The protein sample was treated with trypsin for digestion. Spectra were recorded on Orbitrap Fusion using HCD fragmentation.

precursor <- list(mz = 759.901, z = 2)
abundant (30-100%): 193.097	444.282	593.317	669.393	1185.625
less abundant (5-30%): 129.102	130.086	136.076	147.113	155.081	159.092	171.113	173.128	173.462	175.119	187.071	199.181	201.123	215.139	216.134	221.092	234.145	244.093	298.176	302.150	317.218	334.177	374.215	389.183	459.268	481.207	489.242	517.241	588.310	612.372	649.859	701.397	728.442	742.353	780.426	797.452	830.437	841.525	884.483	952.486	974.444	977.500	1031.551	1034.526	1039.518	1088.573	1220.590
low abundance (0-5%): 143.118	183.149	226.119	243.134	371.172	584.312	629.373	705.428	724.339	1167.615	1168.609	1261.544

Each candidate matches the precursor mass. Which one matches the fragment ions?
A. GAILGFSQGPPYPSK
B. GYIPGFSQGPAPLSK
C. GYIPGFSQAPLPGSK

B.

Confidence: confident, 99%
Explained peaks: 129.10 y1-H2O, 130.09 y1-NH3, 136.08 imm Y, 147.11 y1, 155.08 int PG, 173.13 int LS-CO, 193.10 a2, 201.12 int LS, 216.13 y2-H2O, 221.09 b2, 226.12 int GPA, 234.15 y2, 298.18 int PLS, 302.15 int PGF, 334.18 b3, 389.18 int PGFS, 444.28 y4, 517.24 int PGFSQ, 584.31 y12-H2O++, 593.32 y12++, 612.37 y6, 649.86 y13++, 669.39 y7, 780.43 y8-NH3, 797.45 y8, 884.48 y9, 1031.55 y10, 1088.57 y11, 1167.62 y12-H2O, 1168.61 y12-NH3, 1185.63 y12